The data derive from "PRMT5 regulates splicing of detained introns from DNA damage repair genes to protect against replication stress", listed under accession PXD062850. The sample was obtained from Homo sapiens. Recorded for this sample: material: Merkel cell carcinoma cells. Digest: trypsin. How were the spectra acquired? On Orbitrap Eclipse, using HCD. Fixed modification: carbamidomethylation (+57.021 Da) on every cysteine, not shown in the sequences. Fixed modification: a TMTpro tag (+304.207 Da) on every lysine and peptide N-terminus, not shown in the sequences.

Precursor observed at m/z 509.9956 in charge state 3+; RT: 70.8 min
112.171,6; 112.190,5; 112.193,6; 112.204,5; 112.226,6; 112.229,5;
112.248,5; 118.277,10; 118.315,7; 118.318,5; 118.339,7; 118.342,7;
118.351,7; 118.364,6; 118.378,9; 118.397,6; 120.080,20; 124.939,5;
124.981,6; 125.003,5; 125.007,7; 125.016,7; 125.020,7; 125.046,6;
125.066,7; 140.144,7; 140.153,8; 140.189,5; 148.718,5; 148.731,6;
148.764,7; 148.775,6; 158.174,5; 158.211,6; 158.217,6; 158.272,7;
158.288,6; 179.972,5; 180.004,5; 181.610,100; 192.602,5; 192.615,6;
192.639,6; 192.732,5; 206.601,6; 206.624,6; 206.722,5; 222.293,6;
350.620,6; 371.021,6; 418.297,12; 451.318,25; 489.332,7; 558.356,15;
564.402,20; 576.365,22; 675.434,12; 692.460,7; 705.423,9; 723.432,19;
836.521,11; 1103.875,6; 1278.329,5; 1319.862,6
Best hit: IASFLQLK
Estimated probability: 0.99
Elemental formula: C60[13C]14H124N12[15N]4O17
Theoretical neutral mass: 1526.9681 Da
Share of listed intensity explained: 30%
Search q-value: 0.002
Protein's organism: Homo sapiens
Order not shown by the fragments: none
Annotation: immonium F (120.08) | b1 (418.30) | y1 (451.32) | b2 (489.33) | b3-H2O (558.36) | y2 (564.40) | b3 (576.37) | y3-NH3 (675.43) | y3 (692.46) | b4-H2O (705.42) | b4 (723.43) | b5 (836.52)